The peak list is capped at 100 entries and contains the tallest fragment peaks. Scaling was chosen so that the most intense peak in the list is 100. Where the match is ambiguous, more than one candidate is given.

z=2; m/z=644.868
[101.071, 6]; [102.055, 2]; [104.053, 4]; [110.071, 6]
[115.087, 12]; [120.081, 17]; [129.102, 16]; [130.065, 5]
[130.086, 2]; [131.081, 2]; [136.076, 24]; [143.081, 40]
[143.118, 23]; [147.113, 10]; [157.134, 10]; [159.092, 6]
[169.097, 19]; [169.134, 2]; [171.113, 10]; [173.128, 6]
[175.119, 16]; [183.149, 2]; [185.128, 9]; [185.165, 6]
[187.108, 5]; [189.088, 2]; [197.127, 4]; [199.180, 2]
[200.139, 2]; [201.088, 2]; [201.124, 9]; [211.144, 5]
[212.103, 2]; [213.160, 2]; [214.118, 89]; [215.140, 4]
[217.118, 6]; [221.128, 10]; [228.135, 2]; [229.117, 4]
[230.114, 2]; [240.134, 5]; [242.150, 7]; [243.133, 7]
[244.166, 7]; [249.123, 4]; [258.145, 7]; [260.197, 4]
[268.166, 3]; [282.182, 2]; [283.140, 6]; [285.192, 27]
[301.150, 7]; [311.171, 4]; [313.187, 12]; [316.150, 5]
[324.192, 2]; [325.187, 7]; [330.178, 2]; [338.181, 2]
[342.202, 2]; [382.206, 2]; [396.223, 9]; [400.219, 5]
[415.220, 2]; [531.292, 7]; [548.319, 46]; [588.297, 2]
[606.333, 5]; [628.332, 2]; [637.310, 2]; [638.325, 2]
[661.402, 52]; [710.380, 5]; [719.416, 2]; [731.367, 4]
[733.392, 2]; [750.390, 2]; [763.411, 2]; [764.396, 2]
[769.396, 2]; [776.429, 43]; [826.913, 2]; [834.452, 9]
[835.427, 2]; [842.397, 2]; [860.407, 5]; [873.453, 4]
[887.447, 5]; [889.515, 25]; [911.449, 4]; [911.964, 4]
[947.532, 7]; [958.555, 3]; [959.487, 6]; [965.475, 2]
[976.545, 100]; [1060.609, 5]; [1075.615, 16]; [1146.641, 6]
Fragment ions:
* 976.55 = y8
* 214.12 = b3
* 661.40 = y5
* 548.32 = y4
* 776.43 = y6
* 143.08 = b2
* 285.19 = a4
* 889.52 = y7
* 136.08 = imm(Y)
* 143.12 = internal AV-28
* 169.10 = internal VS-18
* 1075.62 = y9
* 175.12 = y1
* 313.19 = b4
* 115.09 = a2
* 171.11 = internal AV
* 201.12 = internal SL
* 531.29 = y4-17
* 242.15 = internal AAV
* 258.15 = internal AVS
* 1146.64 = y10
* 173.13 = internal SL-28
* 211.14 = internal IP
* 187.11 = internal VS
* 240.13 = internal AVS-18
* 400.22 = b5
* 316.15 = internal SLD
* 229.12 = internal LD
* 382.21 = b5-18
* 183.15 = internal IP-28
* 415.22 = internal VSLD
* 342.20 = internal LDI
* 628.33 = b7
* 338.18 = y2
Leading candidate: AAAVSLDIPLYR, 0.99
Modifications: none | Chemical formula: C59H97N15O17 | Monoisotopic mass: 1287.7187 Da | Explained intensity: 69% | Cleavages seen: 9 of 11 | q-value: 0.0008 | Residues whose order the peaks leave open: P9-L10
Apparently also in the isolation window: IAEYM[+15.9949]NHLIDIGVAGFR [z=3] - b2 185.13, y6 606.33, y7 719.42, y9 947.53, y10 1060.61

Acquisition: Proteins were subjected to digestion with trypsin.